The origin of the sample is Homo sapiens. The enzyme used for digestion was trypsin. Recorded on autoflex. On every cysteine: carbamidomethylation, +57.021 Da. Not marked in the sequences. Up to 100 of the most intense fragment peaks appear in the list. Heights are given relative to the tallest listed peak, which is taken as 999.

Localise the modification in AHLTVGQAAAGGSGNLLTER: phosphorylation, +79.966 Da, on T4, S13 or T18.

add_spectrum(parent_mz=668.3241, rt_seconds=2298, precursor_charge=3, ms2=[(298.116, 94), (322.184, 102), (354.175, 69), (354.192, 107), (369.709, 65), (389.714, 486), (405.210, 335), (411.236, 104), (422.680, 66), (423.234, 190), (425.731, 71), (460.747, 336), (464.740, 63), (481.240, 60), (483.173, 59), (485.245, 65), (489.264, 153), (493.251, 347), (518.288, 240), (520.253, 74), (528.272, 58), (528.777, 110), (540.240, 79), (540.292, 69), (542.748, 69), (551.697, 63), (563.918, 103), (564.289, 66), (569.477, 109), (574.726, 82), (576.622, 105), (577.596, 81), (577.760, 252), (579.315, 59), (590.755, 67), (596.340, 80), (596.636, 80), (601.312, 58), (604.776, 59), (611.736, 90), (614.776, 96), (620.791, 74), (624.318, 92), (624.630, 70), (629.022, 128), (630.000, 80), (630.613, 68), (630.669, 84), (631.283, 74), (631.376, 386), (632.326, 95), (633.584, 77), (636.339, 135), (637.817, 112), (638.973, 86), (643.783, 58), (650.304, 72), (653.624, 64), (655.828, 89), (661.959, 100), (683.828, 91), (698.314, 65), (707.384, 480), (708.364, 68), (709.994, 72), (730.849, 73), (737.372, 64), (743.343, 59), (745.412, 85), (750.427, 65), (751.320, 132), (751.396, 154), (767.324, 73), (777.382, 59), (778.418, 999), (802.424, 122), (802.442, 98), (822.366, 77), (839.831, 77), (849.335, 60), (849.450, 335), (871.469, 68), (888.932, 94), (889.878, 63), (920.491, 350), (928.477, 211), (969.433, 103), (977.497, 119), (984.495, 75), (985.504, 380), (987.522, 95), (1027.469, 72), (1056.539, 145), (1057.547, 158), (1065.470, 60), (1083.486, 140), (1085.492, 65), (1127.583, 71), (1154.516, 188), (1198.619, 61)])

Take y3 at 405.210, y4 at 518.288 and y5 at 631.376: this evidence fits S13 and not T18. Judged by b8²⁺ at 389.714, b7 at 707.384 and b8 at 778.418, the fit is to S13 and not to T4. The location is S13: AHLTVGQAAAGGS[+79.9663]GNLLTER.

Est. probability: 99%
Annotation: 322.18 (b3), 354.19 (b7²⁺), 389.71 (b8²⁺), 405.21 (y3), 423.23 (b4), 460.75 (b10²⁺), 464.74 (y9-H3PO4²⁺), 489.26 (b11²⁺), 493.25 (y10-H3PO4²⁺), 518.29 (y4), 528.78 (y11-H3PO4²⁺), 564.29 (y12-H3PO4²⁺), 577.76 (y11²⁺), 579.32 (b6), 604.78 (y12-NH3²⁺), 631.38 (y5), 637.82 (b15-H3PO4²⁺), 707.38 (b7), 743.34 (b16²⁺), 745.41 (y6), 750.43 (a8), 778.42 (b8), 802.44 (y7), 849.45 (b9), 871.47 (y8-H3PO4), 888.93 (y18-H2O²⁺), 920.49 (b10), 928.48 (y9-H3PO4), 969.43 (y8), 977.50 (b11), 985.50 (y10-H3PO4), 1056.54 (y11-H3PO4), 1057.55 (y11-H3PO4 13C), 1065.47 (y10-H2O), 1083.49 (y10), 1127.58 (y12-H3PO4), 1154.52 (y11), 1198.62 (y13-H3PO4)